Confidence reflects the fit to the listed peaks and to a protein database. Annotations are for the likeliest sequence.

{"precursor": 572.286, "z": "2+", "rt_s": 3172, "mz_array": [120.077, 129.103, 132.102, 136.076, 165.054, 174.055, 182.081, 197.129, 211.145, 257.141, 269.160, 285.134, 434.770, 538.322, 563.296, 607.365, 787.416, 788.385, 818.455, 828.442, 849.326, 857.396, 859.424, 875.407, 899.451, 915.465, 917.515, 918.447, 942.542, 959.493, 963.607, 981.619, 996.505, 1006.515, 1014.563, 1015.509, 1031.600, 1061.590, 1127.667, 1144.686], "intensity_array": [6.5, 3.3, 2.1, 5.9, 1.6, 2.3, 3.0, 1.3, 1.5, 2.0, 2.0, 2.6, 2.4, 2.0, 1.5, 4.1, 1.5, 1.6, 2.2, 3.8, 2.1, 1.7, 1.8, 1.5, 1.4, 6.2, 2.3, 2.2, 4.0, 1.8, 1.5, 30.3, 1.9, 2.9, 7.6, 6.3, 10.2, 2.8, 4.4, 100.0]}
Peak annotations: 132.102 = y1; 257.141 = a2; 269.160 = y2; 285.134 = b2; 788.385 = b6; 857.396 = b7-H2O; 859.424 = y7; 875.407 = b7; 1006.515 = y8
Leading candidate: HFDFIQSHI (confidence 90%)
Molecular formula: C54H74N14O14 | Calculated monoisotopic mass: 1142.5509 Da | Intensity explained: 7% | Protein match: Cytoplasmic dynein 1 light intermediate chain 1 (DYNC1LI1, Q9Y6G9) | Protein positions: 263-271 | Organism: Homo sapiens | Measured neutral mass: 1142.557 Da
Likely co-fragmented peptide: IPVLDRIRY/2 at m/z 572.85, with 182.081 = y1; 211.145 = b2; 538.322 = b5; 607.365 = y4; 963.607 = b8; 1031.600 = y8

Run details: The sample is from Homo sapiens. Was there a digestion step? No, the peptides were measured without protease treatment. The instrument in this experiment was Q Exactive.